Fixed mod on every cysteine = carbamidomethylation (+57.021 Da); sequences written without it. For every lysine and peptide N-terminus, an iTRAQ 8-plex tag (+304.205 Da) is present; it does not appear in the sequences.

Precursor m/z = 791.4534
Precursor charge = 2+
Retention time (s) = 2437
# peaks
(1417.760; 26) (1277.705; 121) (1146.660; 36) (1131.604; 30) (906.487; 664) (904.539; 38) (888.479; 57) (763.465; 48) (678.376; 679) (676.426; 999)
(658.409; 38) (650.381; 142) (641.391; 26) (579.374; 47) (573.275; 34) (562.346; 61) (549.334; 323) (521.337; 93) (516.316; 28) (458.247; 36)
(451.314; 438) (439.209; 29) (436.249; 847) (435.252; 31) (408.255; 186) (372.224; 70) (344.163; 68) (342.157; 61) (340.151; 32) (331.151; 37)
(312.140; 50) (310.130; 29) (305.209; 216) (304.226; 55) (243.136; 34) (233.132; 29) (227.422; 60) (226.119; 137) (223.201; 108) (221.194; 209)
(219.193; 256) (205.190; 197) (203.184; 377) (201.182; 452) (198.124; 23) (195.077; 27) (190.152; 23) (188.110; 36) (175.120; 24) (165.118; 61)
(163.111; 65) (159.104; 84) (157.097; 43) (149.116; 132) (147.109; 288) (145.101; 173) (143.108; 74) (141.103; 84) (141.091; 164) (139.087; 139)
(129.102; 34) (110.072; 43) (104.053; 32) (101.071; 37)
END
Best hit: MLEIDPQK, 98%
Chemical formula: C56[13C]14H120N16[15N]2O20S
Theoretical neutral mass: 1580.9057 Da
Precursor mass error: -8.5 ppm
Source protein: Acetyl-CoA acetyltransferase, mitochondrial (ACAT1, A0A8C2RP62)
Location: 406-413
Organism: Capra hircus
Order not shown by the fragments: I4-D5
Assignments:
  101.071 Q immonium
  104.053 M immonium
  198.124 int PQ-CO
  226.119 int PQ
  305.209 cleaved tag
  408.255 a1
  436.249 b1
  451.314 y1
  521.337 a2
  549.334 b2
  562.346 y2-NH3
  579.374 y2
  650.381 a3
  676.426 y3
  678.376 b3
  888.479 b5-H2O
  904.539 y5
  906.487 b5
  1131.604 b7
  1146.660 y7

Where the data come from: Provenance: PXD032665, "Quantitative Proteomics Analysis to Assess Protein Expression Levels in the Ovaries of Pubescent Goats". Derived from Capra hircus. Conditions of this sample: strain: Anhui white goat; material: ovary; itraq mix: prepubertal and pubertal ovaries. Enzyme used for proteolysis: trypsin. Acquisition was done on Q Exactive HF.